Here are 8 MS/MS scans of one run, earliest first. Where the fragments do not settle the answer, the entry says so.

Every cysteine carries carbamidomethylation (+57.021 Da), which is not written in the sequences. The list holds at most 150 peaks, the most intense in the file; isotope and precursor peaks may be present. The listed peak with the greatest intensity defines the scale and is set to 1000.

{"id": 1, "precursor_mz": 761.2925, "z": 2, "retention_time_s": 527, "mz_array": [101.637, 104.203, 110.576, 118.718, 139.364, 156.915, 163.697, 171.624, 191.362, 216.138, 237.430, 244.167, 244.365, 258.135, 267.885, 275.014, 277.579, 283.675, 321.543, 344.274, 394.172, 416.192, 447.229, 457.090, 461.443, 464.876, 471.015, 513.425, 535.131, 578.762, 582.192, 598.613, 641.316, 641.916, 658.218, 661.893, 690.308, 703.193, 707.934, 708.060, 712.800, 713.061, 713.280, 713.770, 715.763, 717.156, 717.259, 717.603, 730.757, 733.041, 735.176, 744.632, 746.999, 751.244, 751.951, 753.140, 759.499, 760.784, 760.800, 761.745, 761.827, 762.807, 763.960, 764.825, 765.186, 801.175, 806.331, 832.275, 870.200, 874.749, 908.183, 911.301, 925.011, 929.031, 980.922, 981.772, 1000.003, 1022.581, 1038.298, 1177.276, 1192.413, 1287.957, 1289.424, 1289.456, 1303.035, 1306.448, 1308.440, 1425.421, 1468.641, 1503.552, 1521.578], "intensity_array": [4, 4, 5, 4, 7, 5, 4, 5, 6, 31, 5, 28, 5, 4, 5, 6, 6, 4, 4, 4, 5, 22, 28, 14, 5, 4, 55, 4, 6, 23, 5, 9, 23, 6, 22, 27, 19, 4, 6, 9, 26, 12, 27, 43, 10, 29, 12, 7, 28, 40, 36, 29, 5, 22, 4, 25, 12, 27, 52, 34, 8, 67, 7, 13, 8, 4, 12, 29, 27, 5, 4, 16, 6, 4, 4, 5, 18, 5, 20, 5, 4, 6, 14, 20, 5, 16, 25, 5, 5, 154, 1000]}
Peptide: SKEEY(ph)DQEEER
Posterior probability: 90%
What each peak is: [(1521.58, "precursor"), (216.14, "b2"), (832.28, "b6"), (690.31, "y5"), (1306.45, "y9"), (1289.42, "y9-NH3"), (717.26, "b5"), (394.17, "y6-H2O 2+")]

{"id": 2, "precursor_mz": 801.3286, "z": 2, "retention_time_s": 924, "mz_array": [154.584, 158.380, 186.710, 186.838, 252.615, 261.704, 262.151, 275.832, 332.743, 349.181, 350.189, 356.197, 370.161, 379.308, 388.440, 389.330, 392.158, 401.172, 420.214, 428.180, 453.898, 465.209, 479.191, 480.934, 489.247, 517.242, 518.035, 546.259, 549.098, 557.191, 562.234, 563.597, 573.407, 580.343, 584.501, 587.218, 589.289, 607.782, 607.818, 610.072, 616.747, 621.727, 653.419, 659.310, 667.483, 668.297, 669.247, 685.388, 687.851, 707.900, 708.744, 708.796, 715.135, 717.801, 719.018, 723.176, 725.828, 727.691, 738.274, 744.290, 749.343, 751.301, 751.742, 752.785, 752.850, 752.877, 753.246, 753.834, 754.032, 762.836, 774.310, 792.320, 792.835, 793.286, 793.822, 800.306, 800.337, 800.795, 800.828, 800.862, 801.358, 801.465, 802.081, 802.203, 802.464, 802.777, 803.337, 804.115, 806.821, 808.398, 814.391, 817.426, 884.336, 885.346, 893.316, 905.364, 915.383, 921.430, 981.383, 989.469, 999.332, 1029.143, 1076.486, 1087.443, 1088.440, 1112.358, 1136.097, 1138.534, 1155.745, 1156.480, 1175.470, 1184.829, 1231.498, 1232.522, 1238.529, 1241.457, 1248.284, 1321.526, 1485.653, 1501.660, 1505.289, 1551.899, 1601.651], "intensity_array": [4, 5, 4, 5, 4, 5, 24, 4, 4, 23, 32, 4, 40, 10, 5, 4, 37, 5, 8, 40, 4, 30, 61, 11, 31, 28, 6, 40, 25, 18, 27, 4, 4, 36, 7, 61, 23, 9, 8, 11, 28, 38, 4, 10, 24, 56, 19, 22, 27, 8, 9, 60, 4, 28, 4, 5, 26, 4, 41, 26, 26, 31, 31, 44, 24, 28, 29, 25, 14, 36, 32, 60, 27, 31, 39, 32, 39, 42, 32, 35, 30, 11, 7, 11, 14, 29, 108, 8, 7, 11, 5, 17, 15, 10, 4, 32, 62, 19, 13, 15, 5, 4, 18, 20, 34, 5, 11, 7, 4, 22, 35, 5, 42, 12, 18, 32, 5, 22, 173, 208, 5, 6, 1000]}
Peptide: EGPSGSGDSQLS(ph)ASSR
Posterior probability: 80%
Could also be: EGPSGSGDSQLSAS(ph)SR (prob. 10%)
The fragments leave the site open.
What each peak is, taking the likeliest candidate: [(1601.65, "precursor"), (915.38, "y8"), (587.22, "y5"), (792.32, "precursor-H2O 2+"), (1231.50, "y12"), (428.18, "b5"), (489.25, "y5-H3PO4"), (262.15, "y2"), (349.18, "y3"), (1156.48, "y11-H2O"), (1087.44, "y10"), (669.25, "b8-H2O"), (1076.49, "y11-H3PO4"), (817.43, "y8-H3PO4"), (884.34, "b10-H2O"), (989.47, "y10-H3PO4"), (659.31, "y14-H3PO4 2+"), (885.35, "b10-H2O 13C"), (420.21, "y4")]

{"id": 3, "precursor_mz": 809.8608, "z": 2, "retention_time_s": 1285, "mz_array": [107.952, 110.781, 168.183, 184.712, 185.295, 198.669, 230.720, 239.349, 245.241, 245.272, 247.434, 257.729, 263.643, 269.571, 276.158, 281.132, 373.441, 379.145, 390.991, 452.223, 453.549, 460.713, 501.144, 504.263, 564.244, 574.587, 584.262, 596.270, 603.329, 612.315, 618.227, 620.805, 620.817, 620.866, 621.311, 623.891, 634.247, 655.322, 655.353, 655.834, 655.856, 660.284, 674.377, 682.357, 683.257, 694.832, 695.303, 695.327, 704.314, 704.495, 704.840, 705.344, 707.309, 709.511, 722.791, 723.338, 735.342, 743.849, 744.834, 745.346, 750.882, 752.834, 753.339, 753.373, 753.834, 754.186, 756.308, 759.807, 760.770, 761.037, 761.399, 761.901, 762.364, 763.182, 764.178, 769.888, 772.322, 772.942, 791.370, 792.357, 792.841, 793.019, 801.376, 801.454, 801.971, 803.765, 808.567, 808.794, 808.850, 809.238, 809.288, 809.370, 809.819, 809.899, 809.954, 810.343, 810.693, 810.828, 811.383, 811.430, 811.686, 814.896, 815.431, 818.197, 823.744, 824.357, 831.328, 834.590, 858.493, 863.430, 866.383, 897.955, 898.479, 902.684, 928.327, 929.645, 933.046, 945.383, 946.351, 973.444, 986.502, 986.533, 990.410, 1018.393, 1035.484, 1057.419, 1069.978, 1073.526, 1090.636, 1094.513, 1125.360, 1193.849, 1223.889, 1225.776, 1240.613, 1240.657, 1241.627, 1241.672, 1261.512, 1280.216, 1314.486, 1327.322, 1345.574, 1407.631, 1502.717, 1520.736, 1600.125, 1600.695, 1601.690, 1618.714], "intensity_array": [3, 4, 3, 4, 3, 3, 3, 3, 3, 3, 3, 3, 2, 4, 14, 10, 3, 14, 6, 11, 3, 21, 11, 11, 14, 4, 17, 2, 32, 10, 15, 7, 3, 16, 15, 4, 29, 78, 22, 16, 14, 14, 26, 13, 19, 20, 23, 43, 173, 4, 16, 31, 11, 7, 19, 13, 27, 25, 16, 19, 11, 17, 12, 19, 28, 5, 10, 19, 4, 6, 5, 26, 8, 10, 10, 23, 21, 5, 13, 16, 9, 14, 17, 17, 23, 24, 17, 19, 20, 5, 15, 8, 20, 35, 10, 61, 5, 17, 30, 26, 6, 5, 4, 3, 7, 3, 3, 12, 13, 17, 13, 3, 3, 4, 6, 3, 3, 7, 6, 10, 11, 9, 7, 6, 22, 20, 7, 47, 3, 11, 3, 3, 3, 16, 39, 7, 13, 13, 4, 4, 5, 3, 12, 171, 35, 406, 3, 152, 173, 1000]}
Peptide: NPS(ph)PASSSHAVLDEK
Posterior probability: 90%
What each peak is: [(1618.71, "precursor"), (704.31, "y13 2+"), (1407.63, "y13"), (655.32, "y13-H3PO4 2+"), (1240.61, "y12"), (603.33, "y5"), (674.38, "y6"), (695.30, "y13-H2O 2+"), (752.83, "y14 2+"), (276.16, "y2"), (753.34, "y14 2+ 13C"), (504.26, "y4"), (928.33, "b9-NH3"), (620.82, "y12 2+"), (898.48, "y8")]

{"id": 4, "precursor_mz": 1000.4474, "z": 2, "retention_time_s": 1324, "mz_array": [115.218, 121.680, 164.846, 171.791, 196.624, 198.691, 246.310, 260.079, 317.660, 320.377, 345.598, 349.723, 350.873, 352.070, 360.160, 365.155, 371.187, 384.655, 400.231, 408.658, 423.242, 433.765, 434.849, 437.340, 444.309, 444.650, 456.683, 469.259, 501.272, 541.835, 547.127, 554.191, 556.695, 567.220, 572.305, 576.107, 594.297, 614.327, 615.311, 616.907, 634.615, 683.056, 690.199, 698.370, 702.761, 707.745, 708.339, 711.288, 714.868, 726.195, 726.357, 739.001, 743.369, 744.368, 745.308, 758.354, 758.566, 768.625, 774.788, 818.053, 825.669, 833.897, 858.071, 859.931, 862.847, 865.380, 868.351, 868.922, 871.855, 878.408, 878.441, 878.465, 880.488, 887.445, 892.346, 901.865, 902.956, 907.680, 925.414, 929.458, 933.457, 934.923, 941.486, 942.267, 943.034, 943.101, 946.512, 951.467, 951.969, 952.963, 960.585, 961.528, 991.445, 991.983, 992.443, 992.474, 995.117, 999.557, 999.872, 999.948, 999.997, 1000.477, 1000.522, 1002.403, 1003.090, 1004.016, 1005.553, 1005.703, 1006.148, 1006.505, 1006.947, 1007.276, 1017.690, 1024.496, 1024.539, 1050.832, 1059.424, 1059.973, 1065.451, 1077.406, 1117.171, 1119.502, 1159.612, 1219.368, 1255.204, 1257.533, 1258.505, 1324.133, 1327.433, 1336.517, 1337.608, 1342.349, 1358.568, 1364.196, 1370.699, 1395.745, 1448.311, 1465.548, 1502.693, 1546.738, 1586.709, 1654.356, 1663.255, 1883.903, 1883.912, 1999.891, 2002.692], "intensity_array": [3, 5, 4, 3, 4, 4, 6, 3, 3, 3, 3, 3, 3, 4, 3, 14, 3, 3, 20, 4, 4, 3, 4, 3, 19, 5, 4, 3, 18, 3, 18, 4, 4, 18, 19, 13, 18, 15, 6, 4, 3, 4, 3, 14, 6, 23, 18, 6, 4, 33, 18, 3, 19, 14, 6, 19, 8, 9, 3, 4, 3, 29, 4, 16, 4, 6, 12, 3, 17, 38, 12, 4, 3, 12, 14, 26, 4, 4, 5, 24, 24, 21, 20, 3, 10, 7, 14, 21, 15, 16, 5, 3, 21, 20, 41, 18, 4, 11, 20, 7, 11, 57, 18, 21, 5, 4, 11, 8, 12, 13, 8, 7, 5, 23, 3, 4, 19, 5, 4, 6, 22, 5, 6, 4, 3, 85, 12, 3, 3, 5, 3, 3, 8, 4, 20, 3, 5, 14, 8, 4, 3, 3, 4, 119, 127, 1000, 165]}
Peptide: LAGGQTSQPTT(ph)PLTS(ph)PQR
Posterior probability: 85%
Could also be: something else (prob. 15%)
What each peak is: [(1999.89, "precursor"), (1257.53, "y10"), (878.41, "y7"), (1024.50, "b11-H3PO4"), (991.45, "precursor-H2O 2+"), (951.47, "precursor-H3PO4 2+"), (941.49, "b10"), (400.23, "y3"), (743.37, "b8"), (1059.42, "y8"), (567.22, "y4"), (951.97, "precursor-H3PO4 2+ 13C"), (744.37, "b8 13C"), (1502.69, "b15-H3PO4"), (615.31, "b7"), (469.26, "y4-H3PO4")]

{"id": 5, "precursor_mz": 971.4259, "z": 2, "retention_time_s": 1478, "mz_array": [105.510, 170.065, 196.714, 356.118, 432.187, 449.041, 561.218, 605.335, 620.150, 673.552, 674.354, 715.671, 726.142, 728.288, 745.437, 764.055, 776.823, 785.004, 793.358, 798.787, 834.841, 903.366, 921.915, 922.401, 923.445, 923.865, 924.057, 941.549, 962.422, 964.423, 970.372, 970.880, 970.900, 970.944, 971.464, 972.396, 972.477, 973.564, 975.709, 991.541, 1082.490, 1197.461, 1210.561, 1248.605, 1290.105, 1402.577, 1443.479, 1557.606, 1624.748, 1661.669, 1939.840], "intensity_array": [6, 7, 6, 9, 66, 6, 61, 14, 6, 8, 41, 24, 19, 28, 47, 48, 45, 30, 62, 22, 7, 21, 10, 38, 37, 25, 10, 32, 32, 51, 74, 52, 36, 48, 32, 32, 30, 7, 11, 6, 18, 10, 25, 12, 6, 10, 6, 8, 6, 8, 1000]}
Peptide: SPSDSSTAST(ph)PVAEQIER
Posterior probability: 30%
Could also be: SPSDSSTAS(ph)TPVAEQIER (prob. 15%); something else (prob. 55%)
The fragments leave the site open.
What each peak is, taking the likeliest candidate: [(561.22, "b6"), (674.35, "y5"), (962.42, "precursor-H2O 2+"), (903.37, "b10-H3PO4"), (1197.46, "b12")]

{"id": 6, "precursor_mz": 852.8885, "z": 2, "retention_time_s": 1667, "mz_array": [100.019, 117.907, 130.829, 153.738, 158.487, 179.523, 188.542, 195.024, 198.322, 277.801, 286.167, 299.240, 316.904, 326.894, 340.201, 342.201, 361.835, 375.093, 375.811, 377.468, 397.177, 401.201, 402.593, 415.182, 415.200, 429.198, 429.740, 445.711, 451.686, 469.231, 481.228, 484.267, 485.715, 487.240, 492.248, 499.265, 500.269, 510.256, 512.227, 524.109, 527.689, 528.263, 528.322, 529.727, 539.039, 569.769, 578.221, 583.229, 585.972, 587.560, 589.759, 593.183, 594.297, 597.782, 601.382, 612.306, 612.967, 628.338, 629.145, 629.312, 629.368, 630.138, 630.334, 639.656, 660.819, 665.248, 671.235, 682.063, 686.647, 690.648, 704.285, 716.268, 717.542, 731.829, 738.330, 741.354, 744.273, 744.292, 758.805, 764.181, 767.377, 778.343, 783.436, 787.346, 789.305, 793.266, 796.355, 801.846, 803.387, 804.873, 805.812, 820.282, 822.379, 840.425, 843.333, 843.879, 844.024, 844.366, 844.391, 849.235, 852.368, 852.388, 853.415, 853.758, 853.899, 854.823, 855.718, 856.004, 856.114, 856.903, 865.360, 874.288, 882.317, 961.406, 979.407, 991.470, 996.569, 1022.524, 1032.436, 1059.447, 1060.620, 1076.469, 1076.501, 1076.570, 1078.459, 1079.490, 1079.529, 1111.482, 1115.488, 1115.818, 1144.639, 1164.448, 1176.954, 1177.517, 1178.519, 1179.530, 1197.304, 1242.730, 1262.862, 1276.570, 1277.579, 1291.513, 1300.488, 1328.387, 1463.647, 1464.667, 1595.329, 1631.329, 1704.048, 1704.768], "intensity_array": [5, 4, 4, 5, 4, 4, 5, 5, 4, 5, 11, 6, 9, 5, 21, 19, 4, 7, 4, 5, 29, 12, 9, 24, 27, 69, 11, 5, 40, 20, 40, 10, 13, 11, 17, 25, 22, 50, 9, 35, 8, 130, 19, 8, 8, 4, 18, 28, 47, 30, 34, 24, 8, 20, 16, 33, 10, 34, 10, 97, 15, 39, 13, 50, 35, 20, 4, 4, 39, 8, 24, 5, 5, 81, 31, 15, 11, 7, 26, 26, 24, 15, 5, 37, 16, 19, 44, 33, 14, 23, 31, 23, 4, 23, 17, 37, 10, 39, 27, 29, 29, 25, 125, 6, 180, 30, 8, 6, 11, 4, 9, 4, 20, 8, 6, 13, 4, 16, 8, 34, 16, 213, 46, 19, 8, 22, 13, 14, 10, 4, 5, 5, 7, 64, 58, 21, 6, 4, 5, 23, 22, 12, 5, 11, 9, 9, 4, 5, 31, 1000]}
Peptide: LEGEVTPNSLSTSY(ph)K
Posterior probability: 75%
Could also be: LEGEVTPNSLSTS(ph)YK (prob. 10%); LEGEVTPNSLST(ph)SYK (prob. 10%)
The fragments leave the site open.
What each peak is, taking the likeliest candidate: [(1704.77, "precursor"), (1076.47, "y9"), (528.26, "b5"), (629.31, "b6"), (731.83, "y13 2+"), (429.20, "b4"), (1177.52, "y10"), (1178.52, "y10 13C"), (510.26, "b5-H2O"), (796.36, "y14 2+"), (844.37, "precursor-NH3 2+"), (843.88, "precursor-H2O 2+"), (787.35, "y14-H2O 2+"), (1059.45, "y9-NH3"), (415.18, "internal EGEV"), (1276.57, "y11"), (840.43, "b8"), (500.27, "a5"), (1277.58, "y11 13C"), (1179.53, "y10 13C2"), (665.25, "y5"), (578.22, "y4"), (1022.52, "b10-H2O"), (778.34, "y6"), (401.20, "a4"), (865.36, "y7"), (529.73, "y9-H2O 2+"), (961.41, "y8-H2O"), (979.41, "y8")]

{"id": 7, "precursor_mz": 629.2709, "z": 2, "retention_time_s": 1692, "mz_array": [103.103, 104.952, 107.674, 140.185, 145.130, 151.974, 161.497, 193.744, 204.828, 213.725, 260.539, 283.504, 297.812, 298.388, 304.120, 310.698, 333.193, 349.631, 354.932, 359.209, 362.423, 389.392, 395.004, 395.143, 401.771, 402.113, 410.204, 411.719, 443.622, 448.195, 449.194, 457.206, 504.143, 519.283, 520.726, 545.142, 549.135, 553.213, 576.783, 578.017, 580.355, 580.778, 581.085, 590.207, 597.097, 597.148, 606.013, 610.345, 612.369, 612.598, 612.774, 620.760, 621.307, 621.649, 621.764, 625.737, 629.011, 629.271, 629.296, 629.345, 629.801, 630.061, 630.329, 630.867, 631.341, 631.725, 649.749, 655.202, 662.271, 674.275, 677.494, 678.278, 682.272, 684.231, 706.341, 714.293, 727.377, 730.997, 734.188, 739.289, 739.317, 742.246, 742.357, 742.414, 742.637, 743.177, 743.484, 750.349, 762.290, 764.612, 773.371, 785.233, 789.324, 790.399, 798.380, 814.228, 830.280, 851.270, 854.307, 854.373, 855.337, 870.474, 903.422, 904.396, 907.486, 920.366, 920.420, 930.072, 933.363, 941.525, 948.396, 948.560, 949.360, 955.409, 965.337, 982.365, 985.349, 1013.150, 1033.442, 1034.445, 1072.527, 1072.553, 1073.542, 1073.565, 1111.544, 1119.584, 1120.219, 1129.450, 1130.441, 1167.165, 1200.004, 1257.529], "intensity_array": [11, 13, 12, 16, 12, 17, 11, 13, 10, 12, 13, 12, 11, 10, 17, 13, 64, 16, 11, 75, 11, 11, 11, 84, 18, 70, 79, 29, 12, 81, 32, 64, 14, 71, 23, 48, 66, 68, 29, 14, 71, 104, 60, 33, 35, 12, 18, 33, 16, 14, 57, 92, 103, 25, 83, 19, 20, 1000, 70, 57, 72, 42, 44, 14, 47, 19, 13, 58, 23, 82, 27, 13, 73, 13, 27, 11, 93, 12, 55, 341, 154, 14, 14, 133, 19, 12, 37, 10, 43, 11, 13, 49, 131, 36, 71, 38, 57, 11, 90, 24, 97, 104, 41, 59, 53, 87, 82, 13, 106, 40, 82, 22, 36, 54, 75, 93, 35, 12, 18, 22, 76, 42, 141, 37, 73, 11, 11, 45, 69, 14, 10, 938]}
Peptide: KFQDWY(ph)YK
Posterior probability: 60%
Could also be: KFQDWYY(ph)K (prob. 30%)
The fragments leave the site open.
What each peak is, taking the likeliest candidate: [(629.27, "precursor 2+"), (739.29, "y4"), (982.37, "y6"), (620.76, "precursor-NH3 2+"), (854.31, "y5"), (965.34, "y6-NH3"), (553.21, "y3"), (1129.45, "y7")]

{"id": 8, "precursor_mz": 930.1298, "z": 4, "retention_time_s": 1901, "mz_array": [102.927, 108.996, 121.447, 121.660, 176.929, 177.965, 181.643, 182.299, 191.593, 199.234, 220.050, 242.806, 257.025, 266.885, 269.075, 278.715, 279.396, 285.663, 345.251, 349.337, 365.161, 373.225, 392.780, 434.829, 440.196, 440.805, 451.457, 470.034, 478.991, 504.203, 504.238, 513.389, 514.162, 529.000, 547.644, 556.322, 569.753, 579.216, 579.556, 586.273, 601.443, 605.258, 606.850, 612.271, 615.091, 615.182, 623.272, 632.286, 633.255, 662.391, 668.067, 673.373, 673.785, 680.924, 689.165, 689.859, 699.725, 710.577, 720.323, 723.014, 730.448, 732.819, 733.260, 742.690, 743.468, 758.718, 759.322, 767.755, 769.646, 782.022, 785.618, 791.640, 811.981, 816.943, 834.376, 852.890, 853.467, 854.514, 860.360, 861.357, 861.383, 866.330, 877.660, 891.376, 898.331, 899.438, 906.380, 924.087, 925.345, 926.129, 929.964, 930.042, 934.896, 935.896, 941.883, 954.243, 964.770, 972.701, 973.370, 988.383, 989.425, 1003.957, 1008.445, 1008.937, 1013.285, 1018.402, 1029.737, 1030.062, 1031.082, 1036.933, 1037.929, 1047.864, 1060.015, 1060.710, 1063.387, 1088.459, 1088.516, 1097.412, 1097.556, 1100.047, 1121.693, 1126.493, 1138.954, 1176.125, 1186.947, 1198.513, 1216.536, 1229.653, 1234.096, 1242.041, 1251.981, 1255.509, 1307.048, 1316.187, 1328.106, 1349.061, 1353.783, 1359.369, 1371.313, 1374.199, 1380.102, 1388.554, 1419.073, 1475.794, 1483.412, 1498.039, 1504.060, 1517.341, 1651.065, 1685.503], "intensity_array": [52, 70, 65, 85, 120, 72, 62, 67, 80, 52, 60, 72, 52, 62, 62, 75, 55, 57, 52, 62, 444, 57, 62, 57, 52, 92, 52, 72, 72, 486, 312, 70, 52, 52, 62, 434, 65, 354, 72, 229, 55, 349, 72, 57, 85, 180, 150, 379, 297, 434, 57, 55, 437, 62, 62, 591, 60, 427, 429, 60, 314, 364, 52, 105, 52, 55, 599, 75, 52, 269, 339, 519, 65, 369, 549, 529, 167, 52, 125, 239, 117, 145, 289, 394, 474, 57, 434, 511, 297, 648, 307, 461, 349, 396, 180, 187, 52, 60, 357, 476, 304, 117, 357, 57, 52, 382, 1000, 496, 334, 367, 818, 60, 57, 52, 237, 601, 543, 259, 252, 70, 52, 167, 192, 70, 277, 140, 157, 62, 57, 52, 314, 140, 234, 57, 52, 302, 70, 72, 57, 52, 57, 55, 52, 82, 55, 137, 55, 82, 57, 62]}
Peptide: QGSGSSQPMEVQEGY(ph)GFGSGDDPY(ph)SSAEPHVSGVK
Posterior probability: 90%
What each peak is: [(1088.46, "b11"), (791.64, "y22 3+"), (504.20, "b6"), (906.38, "y17 2+"), (1036.93, "y20 2+"), (934.90, "y18 2+"), (1186.95, "y22 2+"), (1097.56, "y11"), (1216.54, "b12"), (1198.51, "b12-H2O"), (860.36, "b9")]

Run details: Species sampled: Homo sapiens. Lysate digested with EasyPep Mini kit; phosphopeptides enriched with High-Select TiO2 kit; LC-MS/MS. Experimental condition: strain: HEK293T; material: cell lysate; extract: TiO2 phosphopeptide enrichment. Proteins were digested with trypsin.